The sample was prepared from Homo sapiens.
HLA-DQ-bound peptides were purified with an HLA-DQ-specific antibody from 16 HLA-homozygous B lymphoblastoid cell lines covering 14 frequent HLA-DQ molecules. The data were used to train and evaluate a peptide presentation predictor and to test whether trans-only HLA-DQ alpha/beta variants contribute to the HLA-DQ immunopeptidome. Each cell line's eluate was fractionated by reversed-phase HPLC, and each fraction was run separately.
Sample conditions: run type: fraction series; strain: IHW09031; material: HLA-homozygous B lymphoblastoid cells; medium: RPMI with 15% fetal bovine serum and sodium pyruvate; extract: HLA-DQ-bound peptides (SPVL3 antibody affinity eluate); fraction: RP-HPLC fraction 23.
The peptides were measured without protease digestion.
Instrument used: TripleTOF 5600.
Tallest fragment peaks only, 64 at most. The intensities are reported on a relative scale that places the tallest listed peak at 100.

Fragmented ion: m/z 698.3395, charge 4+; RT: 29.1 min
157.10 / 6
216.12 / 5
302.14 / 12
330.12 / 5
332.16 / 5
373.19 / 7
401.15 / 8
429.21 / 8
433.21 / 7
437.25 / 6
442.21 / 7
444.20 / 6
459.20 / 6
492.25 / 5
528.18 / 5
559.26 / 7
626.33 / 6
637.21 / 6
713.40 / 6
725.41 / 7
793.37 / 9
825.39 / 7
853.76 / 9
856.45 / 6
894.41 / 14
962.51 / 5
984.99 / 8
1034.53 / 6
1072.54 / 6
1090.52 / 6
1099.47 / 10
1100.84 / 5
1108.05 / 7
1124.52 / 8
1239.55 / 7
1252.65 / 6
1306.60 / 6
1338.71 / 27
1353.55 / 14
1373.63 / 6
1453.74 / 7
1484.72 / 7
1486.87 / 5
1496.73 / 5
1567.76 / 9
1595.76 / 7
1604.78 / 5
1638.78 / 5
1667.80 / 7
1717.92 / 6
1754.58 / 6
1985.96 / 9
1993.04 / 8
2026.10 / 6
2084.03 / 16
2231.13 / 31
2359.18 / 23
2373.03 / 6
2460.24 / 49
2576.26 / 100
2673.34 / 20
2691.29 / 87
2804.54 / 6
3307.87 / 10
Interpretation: VDDTQFVRFDNDAASPRMVPRAPW
Confidence in the match: 90%
Formula: C123H184N36O37S
Error: -2.0 ppm
Matched intensity: 40%
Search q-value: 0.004
From protein: HLA class I histocompatibility antigen, alpha chain E (HLA-E, P13747)
Observed mass: 2789.329 Da
Annotation: a3+ = 302.14, y3+ = 373.19, y6+ = 725.41, y7+ = 856.45, y17-NH3++ = 984.99, y18-NH3++ = 1034.53, b9-H2O+ = 1090.52, y19-NH3++ = 1108.05, y12+ = 1338.71, y13+ = 1453.74, y14+ = 1567.76, y17+ = 1985.96, y22+ = 2576.26, y23+ = 2691.29